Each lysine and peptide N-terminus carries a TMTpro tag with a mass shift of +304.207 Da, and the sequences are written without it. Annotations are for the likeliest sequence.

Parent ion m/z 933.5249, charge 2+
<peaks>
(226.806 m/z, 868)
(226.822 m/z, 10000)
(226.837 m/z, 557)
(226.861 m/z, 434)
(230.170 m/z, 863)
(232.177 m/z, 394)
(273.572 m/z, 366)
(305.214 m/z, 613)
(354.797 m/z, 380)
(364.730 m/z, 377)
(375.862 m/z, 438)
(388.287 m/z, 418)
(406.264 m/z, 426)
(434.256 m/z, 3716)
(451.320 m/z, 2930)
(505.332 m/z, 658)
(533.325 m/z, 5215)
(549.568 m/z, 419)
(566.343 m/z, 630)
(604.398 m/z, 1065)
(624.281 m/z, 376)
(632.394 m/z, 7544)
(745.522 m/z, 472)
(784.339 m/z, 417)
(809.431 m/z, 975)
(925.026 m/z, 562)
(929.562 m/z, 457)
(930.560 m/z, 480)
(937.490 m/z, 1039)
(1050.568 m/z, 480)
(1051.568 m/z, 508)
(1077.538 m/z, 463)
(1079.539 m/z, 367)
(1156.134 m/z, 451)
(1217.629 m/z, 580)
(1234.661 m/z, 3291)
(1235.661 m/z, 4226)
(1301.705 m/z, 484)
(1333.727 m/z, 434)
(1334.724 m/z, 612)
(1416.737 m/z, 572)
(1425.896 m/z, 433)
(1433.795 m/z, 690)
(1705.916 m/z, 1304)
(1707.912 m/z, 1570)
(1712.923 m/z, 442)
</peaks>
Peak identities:
451.320 → y1 +K
566.343 → y2 +D
809.431 → y4 +NE
937.490 → y5 +Q
1050.568 → y6 +I
1234.661 → y8 +PS
1333.727 → y9 +V
434.256 → b1 +E
533.325 → b2 +V
632.394 → b3 +V
929.562 → b6 +PSI
1217.629 → y8-NH3
406.264 → a1
505.332 → a2
604.398 → a3
305.214 → cleaved tag
930.560 → b6 M+1
1051.568 → y6 M+1
1235.661 → y8 M+1
1334.724 → y9 M+1
Peptide matches:
  EVVPSIQNEDK, secure, 99%
PTMs: only the fixed ones
Elemental formula: C69[13C]14H138N16[15N]4O27
Calculated monoisotopic mass: 1865.0391 Da
Precursor mass error: -2.1 ppm
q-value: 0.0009
Protein match: SigmaB regulation protein RsbU (B9G79_15580, A0A1Z3NBN1)
Organism: Bdellovibrio bacteriovorus
Precursor neutral mass: 1865.035 Da

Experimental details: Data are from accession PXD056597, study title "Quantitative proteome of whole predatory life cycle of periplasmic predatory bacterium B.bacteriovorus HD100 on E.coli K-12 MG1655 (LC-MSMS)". In terms of species, the sample is from Bdellovibrio bacteriovorus HD100. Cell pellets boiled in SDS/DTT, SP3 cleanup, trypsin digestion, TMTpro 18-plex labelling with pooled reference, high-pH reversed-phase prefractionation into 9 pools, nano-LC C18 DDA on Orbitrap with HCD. Sample conditions: strain: HD100 and K-12 MG1655; material: cell pellet; genotype: wild type; medium: Ca/HEPES buffer. The sample was digested using trypsin. Instrument used: Orbitrap Fusion Lumos.